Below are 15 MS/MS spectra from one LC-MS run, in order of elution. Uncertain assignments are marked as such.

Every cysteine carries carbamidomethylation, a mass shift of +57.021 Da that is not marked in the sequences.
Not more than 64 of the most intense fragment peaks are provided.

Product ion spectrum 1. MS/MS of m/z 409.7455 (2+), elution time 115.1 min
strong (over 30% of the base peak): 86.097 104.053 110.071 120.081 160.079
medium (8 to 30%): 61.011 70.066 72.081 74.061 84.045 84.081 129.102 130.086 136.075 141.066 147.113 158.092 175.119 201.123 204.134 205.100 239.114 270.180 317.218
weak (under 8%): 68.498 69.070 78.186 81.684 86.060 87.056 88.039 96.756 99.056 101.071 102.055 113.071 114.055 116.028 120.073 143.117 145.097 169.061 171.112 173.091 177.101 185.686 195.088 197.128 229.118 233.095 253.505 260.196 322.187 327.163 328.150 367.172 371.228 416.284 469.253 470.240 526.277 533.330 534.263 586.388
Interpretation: MTGLVIGK
Certainty: leaning
Interpreted peaks:
147.113  y1
204.134  y2
317.218  y3
416.284  y4
586.388  y6
233.095  b2
129.102  y1-H2O
130.086  y1-NH3
205.100  a2
143.117  int(GL-CO)
171.112  int(GL)
270.180  int(GLV)
371.228  int(TGLV)
72.081  Imm-V
74.061  Imm-T
84.081  Imm-K-NH3
86.097  Imm-L/I
104.053  Imm-M

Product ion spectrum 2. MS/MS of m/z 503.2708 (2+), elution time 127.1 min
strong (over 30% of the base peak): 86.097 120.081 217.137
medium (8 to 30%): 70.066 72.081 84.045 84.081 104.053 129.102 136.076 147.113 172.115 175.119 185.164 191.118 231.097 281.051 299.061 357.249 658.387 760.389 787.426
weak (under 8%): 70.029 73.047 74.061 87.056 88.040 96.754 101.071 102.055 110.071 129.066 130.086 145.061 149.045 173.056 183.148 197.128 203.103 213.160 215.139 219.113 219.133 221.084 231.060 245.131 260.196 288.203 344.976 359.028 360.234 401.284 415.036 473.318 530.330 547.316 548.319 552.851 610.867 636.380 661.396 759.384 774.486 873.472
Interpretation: AFEQEIIR
Certainty: fairly confident
Precursor mass error: -2.0 ppm
Share of listed intensity explained: 35%
Bonds covered: 6 of 7
Interpreted peaks:
175.119  y1
288.203  y2
401.284  y3
530.330  y4
658.387  y5
787.426  y6
219.113  b2
191.118  a2
84.045  Imm-E-H2O
86.097  Imm-L/I
101.071  Imm-Q
102.055  Imm-E
120.081  Imm-F

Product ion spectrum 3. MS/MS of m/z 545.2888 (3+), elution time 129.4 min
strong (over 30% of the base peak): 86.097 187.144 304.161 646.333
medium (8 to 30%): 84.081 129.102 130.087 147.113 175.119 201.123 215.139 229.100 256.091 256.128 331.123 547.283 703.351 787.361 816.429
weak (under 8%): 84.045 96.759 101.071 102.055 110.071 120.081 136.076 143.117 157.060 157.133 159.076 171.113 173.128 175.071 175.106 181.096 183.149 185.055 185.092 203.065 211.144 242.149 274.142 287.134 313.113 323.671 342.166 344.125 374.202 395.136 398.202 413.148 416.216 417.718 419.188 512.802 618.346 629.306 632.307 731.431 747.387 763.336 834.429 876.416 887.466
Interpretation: unidentified

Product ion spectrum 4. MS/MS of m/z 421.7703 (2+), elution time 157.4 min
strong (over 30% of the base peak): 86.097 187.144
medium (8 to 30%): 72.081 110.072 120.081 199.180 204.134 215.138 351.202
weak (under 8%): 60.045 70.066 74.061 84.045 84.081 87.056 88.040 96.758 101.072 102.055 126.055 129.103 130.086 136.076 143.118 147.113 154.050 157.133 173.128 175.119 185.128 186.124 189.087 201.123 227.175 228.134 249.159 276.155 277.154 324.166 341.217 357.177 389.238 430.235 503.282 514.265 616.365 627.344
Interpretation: LLINLEK
Certainty: leaning
Competing matches: ILLQLDK - doubtful
Interpreted peaks for the leading candidate:
147.113  y1
276.155  y2
389.238  y3
503.282  y4
616.365  y5
227.175  b2
129.103  y1-H2O
130.086  y1-NH3
199.180  a2
341.217  int(LIN)
357.177  int(NLE)
84.045  Imm-E-H2O
84.081  Imm-K-NH3
86.097  Imm-L/I
87.056  Imm-N
102.055  Imm-E

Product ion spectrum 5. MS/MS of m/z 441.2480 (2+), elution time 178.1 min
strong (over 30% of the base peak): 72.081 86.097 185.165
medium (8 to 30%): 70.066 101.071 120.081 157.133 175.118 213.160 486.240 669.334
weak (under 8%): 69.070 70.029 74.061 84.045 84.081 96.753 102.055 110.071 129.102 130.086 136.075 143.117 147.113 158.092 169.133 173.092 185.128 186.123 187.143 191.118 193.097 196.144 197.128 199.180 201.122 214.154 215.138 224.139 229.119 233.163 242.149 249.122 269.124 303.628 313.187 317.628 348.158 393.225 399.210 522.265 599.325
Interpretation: VIFEAFR
Certainty: tentative
Interpreted peaks:
175.118  y1
393.225  y3
522.265  y4
669.334  y5
213.160  b2
158.092  y1-NH3
185.165  a2
72.081  Imm-V
84.045  Imm-E-H2O
86.097  Imm-L/I
102.055  Imm-E
120.081  Imm-F
Further peaks fit a co-eluting peptide: AIQLIDALSSHR, charge 3, m/z 441.92; its peaks: b2 185.128, b3 313.187, y3 399.210, y4 486.240, y5 599.325

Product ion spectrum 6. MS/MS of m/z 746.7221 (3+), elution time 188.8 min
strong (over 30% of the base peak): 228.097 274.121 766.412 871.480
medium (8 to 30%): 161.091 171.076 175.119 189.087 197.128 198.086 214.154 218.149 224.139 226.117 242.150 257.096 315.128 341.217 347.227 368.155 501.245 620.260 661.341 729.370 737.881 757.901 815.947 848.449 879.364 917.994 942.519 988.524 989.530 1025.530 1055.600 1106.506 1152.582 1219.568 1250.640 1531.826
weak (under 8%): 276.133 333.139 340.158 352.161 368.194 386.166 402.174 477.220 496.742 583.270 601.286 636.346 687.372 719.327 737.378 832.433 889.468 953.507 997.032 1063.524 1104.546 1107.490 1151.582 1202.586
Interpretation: DHVVLGGGQEAIDVTTTAAQAGK
Certainty: tentative
Interpreted peaks:
848.449  y9
352.161  b3
226.117  b4++
368.194  b8++
496.742  b10++
1063.524  b11
737.378  b15-H2O++

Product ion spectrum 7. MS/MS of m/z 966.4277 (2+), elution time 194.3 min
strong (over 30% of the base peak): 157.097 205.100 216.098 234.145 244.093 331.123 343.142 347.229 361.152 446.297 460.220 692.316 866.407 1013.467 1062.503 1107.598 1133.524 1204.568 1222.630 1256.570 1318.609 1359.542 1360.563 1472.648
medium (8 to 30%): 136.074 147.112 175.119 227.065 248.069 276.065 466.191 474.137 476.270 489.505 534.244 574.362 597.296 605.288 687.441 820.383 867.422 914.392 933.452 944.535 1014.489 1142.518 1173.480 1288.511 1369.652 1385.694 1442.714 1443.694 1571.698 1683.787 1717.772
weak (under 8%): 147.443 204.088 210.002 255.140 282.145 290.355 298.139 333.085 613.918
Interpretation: CSLVIADCVSDDSATYR
Certainty: confident
Precursor mass error: +0.4 ppm
Share of listed intensity explained: 30%
Bonds covered: 10 of 16
Interpreted peaks:
175.119  y1
597.296  y5
914.392  y8
1013.467  y9
1173.480  y10
1288.511  y11
1359.542  y12
1472.648  y13
1571.698  y14
248.069  b2
361.152  b3
460.220  b4
343.142  b3-H2O
136.074  Imm-Y

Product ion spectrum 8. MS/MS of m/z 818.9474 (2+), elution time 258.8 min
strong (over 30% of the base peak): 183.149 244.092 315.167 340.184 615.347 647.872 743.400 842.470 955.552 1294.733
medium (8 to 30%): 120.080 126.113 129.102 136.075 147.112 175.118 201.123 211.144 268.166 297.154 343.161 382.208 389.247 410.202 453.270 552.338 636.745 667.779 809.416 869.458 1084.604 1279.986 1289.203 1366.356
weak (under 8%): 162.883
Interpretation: unassigned

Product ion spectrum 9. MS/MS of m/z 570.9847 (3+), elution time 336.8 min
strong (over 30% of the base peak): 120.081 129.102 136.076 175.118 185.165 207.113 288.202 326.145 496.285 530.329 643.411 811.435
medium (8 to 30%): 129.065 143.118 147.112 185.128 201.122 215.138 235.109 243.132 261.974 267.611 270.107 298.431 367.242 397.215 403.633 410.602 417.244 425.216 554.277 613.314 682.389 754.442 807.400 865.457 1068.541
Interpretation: unassigned

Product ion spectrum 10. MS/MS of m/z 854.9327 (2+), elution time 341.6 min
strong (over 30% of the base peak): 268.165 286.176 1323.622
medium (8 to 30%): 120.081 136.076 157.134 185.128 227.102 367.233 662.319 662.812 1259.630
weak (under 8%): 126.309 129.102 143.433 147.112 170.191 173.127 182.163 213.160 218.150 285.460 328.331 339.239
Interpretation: no reliable match

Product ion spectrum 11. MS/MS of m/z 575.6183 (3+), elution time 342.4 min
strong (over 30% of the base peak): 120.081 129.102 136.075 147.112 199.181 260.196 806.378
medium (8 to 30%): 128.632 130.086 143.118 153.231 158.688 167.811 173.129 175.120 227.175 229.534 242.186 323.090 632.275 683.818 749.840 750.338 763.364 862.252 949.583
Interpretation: no confident match

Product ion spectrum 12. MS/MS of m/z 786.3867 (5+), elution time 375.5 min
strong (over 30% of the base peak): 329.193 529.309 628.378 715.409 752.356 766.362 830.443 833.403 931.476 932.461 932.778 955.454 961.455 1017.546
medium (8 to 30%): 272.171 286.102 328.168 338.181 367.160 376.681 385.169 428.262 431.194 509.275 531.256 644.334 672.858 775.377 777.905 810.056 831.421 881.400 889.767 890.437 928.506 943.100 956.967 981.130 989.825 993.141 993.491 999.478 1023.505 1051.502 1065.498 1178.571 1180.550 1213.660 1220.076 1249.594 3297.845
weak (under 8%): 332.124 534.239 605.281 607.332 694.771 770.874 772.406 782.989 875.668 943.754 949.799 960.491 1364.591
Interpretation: not identified

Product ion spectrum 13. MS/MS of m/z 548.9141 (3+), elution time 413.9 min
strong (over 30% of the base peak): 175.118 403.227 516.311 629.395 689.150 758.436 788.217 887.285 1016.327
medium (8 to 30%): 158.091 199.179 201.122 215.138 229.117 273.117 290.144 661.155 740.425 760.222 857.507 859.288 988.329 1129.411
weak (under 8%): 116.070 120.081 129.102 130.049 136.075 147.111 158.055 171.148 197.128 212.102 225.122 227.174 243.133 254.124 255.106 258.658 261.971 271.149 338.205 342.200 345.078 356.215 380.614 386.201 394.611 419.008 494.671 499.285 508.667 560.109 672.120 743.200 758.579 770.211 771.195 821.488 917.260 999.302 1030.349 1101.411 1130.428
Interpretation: no peptide assigned

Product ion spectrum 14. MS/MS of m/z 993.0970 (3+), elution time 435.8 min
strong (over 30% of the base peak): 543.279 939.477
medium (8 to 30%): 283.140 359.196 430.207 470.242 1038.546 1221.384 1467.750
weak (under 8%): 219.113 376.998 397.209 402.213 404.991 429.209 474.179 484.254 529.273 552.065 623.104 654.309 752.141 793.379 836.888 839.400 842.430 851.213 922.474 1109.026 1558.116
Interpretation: not identified

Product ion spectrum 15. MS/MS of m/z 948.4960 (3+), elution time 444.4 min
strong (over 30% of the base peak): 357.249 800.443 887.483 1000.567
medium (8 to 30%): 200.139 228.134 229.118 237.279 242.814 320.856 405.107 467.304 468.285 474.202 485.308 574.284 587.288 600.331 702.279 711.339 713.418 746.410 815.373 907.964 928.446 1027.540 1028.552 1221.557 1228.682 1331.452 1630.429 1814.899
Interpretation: no reliable match

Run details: The sample material stems from Trichoplax sp. H2. The sample: material: whole animals. For digestion, trypsin was used. The instrument was Q Exactive, and the fragmentation method was HCD.